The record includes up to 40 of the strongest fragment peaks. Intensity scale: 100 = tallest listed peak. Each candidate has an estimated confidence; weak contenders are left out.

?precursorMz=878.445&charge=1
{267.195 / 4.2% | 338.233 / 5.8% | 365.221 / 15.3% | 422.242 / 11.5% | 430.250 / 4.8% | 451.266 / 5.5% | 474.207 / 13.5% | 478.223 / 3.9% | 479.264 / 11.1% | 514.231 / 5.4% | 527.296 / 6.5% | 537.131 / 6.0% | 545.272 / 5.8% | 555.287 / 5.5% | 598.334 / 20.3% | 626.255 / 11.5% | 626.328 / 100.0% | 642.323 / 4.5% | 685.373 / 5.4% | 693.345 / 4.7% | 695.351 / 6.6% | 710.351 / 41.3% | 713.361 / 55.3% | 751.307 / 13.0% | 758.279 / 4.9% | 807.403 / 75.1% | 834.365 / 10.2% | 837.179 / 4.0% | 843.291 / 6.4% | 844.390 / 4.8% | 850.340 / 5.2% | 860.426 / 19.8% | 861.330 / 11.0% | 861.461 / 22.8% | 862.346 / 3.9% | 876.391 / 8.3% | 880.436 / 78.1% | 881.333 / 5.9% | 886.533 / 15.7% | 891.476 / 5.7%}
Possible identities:
* APPVGGFSF - 99%
Modifications: none
Formula: C43H59N9O11
Calculated monoisotopic mass: 877.4334 Da
Intensity explained: 59%
Organism: Homo sapiens
Neutral mass: 877.438 Da
Marked peaks:
514.23 y5+
710.35 y7+
807.40 y8+
365.22 b4+
422.24 b5+
479.26 b6+
626.33 b7+
713.36 b8+
695.35 b8-H2O+
451.27 a6+
598.33 a7+
685.37 a8+
860.43 p-H2O+
545.27 internal-PVGGFS
555.29 internal-PPVGGF

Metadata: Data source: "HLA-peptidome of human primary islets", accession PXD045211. Species sampled: Homo sapiens. The study asks how interferon-alpha changes the HLA class I peptide repertoire presented by pancreatic beta cells, relevant to type 1 diabetes. This dataset holds the validation arm: HLA-I-bound peptides eluted from untreated primary human islet preparations from two non-diabetic donors, each injected twice. Recorded for this sample: material: pancreatic islets; clinical group: non-diabetic donor; treatment: none (untreated); extract: HLA class I-bound peptides (W6/32 immunoprecipitation). The peptides were not produced by a protease digestion step. The experiment used timsTOF SCP as its mass spectrometer.